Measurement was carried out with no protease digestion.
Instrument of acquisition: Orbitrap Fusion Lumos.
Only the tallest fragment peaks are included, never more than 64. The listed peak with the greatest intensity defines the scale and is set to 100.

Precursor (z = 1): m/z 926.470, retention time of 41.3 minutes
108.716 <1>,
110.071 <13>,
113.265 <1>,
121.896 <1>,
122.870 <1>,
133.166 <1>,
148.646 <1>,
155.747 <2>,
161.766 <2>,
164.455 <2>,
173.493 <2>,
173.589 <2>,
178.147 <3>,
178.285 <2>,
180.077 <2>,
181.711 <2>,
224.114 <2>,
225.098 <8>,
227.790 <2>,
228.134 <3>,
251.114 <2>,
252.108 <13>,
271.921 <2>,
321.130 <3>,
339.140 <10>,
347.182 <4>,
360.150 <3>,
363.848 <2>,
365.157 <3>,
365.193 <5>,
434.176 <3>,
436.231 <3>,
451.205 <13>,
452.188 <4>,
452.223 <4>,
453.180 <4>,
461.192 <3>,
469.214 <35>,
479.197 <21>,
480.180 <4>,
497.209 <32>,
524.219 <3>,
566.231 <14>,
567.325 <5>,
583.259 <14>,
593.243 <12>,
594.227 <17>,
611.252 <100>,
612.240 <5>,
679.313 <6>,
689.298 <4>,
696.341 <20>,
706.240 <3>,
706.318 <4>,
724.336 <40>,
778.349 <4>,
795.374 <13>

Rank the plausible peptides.
SANSHNIAL (secure)

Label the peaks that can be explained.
{"611.25": "b6", "724.34": "b7", "469.21": "a5", "497.21": "b5", "479.20": "b5-H2O", "696.34": "a7", "594.23": "b6-NH3", "583.26": "a6", "110.07": "H immonium", "252.11": "int HN", "795.37": "b8", "593.24": "b6-H2O", "339.14": "int NSH", "225.10": "int SH", "567.33": "y5", "365.19": "int HNI", "452.22": "int SHNI", "453.18": "int NSHN", "778.35": "b8-NH3", "480.18": "b5-NH3", "360.15": "b4", "321.13": "int NSH-H2O", "228.13": "int NI", "436.23": "int HNIA", "224.11": "int HN-CO"}

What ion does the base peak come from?
m/z 611.252 is b6: the first 6 residues (SANSHN), charge 1+.

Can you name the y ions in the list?
y5.

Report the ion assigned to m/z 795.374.
mz=795.374; ion=b8; description=the first 8 residues (SANSHNIA), charge 1+

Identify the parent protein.
Nuclear pore complex protein Nup160 (NUP160, Q12769), residues 1400 to 1408.